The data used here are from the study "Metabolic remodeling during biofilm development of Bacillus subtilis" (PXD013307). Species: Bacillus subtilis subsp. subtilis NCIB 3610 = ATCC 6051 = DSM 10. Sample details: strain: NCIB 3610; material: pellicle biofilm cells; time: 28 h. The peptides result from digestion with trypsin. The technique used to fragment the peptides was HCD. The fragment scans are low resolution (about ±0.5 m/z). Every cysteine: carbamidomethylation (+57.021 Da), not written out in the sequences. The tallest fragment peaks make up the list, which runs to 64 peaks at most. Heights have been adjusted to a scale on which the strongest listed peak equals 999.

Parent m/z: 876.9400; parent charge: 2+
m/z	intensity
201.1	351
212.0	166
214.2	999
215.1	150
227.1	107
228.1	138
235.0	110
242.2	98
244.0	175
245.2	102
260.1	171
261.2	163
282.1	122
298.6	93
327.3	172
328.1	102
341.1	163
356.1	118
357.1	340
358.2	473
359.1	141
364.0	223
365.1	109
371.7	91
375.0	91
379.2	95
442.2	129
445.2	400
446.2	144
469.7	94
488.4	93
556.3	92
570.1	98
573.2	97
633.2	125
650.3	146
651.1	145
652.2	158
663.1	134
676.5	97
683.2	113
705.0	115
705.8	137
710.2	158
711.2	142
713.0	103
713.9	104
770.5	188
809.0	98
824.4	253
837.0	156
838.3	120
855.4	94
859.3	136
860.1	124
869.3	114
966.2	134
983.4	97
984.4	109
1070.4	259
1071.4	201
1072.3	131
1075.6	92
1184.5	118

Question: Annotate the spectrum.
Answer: 358.2 y3 | 445.2 y4 | 573.2 y5 | 710.2 y6 | 983.4 y8 | 1070.4 y9 | 713.9 y12(2+) | 214.2 b2 | 327.3 b3 | 570.1 b5 | 683.2 b6 | 244.0 y2-NH3 | 341.1 y3-NH3 | 556.3 y5-NH3 | 770.5 b7 or y13(2+) | 359.1 y3 13C | 446.2 y4 13C | 1071.4 y9 13C

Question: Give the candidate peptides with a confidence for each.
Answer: VNIQDLSCLHQSPNK
How sure: 99%
Other candidates: none

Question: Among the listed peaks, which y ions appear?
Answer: y3, y4, y5, y6, y8, y9 and y12.

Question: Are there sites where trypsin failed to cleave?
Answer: No missed sites.

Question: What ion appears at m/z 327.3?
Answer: The identity of the m/z 327.3 peak is b3: the first 3 residues (VNI), charge 1+.

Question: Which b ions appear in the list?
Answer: b2, b3, b5 and b6.